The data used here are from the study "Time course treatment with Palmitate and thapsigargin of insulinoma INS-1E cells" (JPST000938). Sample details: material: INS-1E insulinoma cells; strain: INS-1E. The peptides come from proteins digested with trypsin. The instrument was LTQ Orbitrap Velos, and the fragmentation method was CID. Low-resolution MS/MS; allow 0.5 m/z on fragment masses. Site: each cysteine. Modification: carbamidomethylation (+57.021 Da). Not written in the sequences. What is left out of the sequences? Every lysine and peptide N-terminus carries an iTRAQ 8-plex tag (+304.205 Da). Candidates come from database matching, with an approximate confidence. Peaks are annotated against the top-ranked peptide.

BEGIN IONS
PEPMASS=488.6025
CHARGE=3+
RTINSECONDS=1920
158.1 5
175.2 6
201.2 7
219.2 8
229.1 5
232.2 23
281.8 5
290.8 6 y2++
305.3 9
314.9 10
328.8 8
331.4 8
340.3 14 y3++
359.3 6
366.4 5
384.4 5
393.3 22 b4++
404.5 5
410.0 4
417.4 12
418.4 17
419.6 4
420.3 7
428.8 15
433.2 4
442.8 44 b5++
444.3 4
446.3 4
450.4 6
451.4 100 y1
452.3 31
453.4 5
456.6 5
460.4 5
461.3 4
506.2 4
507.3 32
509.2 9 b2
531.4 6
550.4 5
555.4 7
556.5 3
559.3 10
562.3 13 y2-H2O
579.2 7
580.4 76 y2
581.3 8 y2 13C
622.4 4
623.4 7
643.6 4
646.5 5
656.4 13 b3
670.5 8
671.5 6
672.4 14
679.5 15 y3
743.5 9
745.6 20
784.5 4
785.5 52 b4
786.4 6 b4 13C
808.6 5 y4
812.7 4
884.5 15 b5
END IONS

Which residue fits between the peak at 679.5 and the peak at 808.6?
Taking the difference yields 129.1, in agreement with glutamate (E), residue mass 129.0.

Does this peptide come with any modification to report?
Yes; oxidation on M1.

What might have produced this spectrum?
M[+15.9949]GFEVEK, 0.99